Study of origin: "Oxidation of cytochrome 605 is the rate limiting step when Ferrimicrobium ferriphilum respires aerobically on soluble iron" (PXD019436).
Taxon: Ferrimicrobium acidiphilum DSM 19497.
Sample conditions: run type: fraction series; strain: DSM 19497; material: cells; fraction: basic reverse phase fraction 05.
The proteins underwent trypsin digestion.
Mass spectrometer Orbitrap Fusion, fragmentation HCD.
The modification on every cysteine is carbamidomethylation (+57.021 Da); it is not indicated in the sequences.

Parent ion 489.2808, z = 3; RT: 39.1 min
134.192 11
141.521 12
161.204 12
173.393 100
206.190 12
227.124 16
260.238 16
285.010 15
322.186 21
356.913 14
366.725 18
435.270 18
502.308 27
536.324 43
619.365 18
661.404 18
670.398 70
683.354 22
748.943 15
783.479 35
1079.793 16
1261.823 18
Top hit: KM[+15.9949]LLPALM[+15.9949]TLFR (confidence 99%)
Mods: oxidation on M2 and oxidation on M8; Elemental formula: C67H116N16O16S2; Theoretical neutral mass: 1464.8197 Da; Bond coverage: 6 of 11; Protein match: Glucose-6-phosphate 1-dehydrogenase (zwf1, A0A0D8FXE6); Residues: 18-29; Protein's organism: Ferrimicrobium acidiphilum; Residues the ladder does not order: K1-L4, P5-A6, F11-R12
Matched peaks:
322.186  y2
435.270  y3
536.324  y4
683.354  y5
502.308  b4
670.398  b6
783.479  b7